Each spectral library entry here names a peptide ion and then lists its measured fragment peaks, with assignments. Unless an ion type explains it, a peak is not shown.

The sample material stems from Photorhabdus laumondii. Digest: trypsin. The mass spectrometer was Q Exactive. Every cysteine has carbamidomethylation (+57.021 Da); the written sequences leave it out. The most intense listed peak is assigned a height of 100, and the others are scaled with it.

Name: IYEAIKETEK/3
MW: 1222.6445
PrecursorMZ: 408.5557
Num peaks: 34
86.097 100 L/I immonium
102.056 4 E immonium
129.103 15 y1-H2O
130.087 7 y1-NH3
136.076 48 Y immonium
147.113 11 y1
173.092 3 internal EA-CO
201.087 3 internal EA
249.160 14 a2
258.146 2 y2-H2O
265.118 24 internal YE-CO
276.157 2 y2
277.155 3 b2
293.113 17 internal YE
317.675 2 y5²⁺
359.193 1 y3-H2O
364.151 9 internal YEA
374.218 3 y6²⁺
377.204 5 y3
442.268 1 internal EAIK
449.242 1 a4
465.251 16 y8-H2O²⁺
474.257 11 y8²⁺
477.235 1 b4
488.235 4 y4-H2O
506.246 7 y4
547.280 2 y9-NH3²⁺
555.788 32 y9²⁺
616.326 2 y5-H2O
634.341 13 y5
747.425 8 y6
800.452 2 y7-H2O
818.463 21 y7
947.504 5 y8
Confidence: very strong, 99%

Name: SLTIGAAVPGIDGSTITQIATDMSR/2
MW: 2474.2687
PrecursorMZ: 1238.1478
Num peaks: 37
175.119 2 y1
200.103 2 internal GAA
284.161 5 b3-H2O
299.172 4 internal GAAV
302.172 4 b3
313.187 3 internal QIA
325.187 1 internal AVPG
383.197 2 internal PGID
393.192 5 y3
397.246 4 b4-H2O
454.267 4 b5-H2O
508.223 2 y4
525.304 9 b6-H2O
543.316 4 b6
586.357 3 a7
596.341 19 b7-H2O
609.266 2 y5
614.352 10 b7
680.304 6 y6
685.426 2 a8
695.410 10 b8-H2O
713.422 5 b8
793.387 3 y7
881.938 12 y17²⁺
921.448 2 y8
931.471 2 y18²⁺
1022.495 5 y9
1135.582 1 y10
1380.682 11 y13
1495.708 7 y14
1608.798 1 y15
1665.819 3 y16
1744.853 4 y17-H2O
1745.856 5 y17-NH3
1762.869 100 y17
1861.939 8 y18
1932.980 4 y19
Confidence: very strong, 99%

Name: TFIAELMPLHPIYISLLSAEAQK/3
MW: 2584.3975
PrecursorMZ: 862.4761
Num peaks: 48
185.129 7 internal IA
201.087 6 internal AE
221.129 100 a2
233.166 4 internal FI-CO
249.124 94 b2
257.161 3 y2-H2O
258.145 5 y2-NH3
261.160 3 internal FI
275.171 7 y2
314.172 19 internal IAE
346.209 11 y3
348.203 20 internal PLH
362.208 22 b3
415.233 3 b4-H2O
427.254 4 internal IAEL
433.245 8 b4
445.207 4 internal AELM
475.249 6 y4
479.244 9 internal MPLH
534.292 3 a5
544.277 7 b5-H2O
546.285 7 y5
562.288 8 b5
633.321 18 y6
657.362 5 b6-H2O
675.376 7 b6
746.404 11 y7
776.431 7 y14-H2O²⁺
785.436 14 y14²⁺
859.489 5 y8
890.505 35 y16²⁺
946.523 14 y9
956.025 18 y17²⁺
956.526 23 y17²⁺+i
1012.568 13 y18²⁺
1059.608 6 y10
1068.083 4 y19-H2O²⁺
1068.585 6 y19-NH3²⁺
1077.090 15 y19²⁺
1112.608 34 y20²⁺
1113.109 51 y20²⁺+i
1169.151 15 y21²⁺
1169.650 25 y21²⁺+i
1222.671 8 y11
1335.750 3 y12
1432.807 60 y13
1569.867 6 y14
1780.006 8 y16
Confidence: very strong, 99%

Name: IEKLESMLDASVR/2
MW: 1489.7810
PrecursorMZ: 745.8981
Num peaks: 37
175.119 11 y1
215.139 18 a2
240.134 25 internal EK-H2O
242.186 6 internal KL
243.134 20 b2
258.145 8 internal EK
274.187 2 y2
353.218 6 b3-H2O
361.219 5 y3
371.229 21 b3
432.257 33 y4
456.318 4 a4
466.303 18 b4-H2O
484.313 35 b4
500.273 4 internal EKLE
547.284 15 y5
613.357 12 b5
615.829 5 y11-H2O²⁺
624.835 81 y11²⁺
660.368 20 y6
680.352 8 y12-H2O²⁺
689.355 20 y12²⁺
700.394 3 b6
736.886 12 precursor-H2O²⁺
791.408 19 y7
813.415 2 b7-H2O
831.425 4 b7
860.433 3 y8-H2O
878.440 70 y8
944.512 2 b8
989.470 7 y9-H2O
1007.483 100 y9
1059.540 4 b9
1102.557 2 y10-H2O
1120.568 83 y10
1248.663 17 y11
1377.704 3 y12
Confidence: very strong, 99%